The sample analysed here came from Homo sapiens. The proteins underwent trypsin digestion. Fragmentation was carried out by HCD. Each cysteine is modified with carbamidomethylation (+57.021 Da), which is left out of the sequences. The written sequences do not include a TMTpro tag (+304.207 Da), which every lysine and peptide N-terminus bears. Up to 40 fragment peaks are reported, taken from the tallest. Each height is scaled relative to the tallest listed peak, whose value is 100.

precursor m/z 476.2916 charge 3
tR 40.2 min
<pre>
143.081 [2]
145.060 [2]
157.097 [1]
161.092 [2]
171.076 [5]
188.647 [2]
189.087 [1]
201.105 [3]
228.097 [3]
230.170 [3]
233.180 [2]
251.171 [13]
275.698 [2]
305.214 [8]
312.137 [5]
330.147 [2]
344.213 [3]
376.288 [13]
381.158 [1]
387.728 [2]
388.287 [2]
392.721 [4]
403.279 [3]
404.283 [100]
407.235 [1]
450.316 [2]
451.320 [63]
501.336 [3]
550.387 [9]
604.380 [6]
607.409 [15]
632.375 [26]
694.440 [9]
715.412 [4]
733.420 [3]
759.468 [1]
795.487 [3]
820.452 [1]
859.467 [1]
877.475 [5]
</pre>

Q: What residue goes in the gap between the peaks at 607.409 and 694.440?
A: Spacing 87.031 -> serine (S), residue mass 87.032.

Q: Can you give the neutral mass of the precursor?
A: Result 1425.853 Da; calc: (m/z − 1.00728) × 3.

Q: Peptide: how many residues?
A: 8 residues long.

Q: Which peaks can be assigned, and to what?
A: 404.28 [b1] | 451.32 [y1] | 632.38 [b3] | 607.41 [y3] | 376.29 [a1] | 550.39 [y2] | 694.44 [y4] | 305.21 [tag ion] | 604.38 [a3] | 171.08 [internal TS-H2O] | 877.48 [b6] | 312.14 [internal PMT-H2O] | 715.41 [b4-H2O] | 501.34 [b2] | 733.42 [b4] | 795.49 [y5] | 161.09 [internal TS-CO] | 145.06 [internal SG] | 275.70 [y2²⁺] | 330.15 [internal PMT] | 859.47 [b6-H2O] | 157.10 [internal GV] | 820.45 [b5] | 189.09 [internal TS]

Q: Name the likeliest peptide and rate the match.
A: VPMTSGVK
Assignment confidence: 0.99

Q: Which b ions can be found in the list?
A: b1, b2, b3, b4, b5 and b6.

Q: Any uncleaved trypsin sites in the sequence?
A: No site was missed.

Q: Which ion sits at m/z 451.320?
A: That peak, m/z 451.320, is y1: the last residue (K), charge 1+.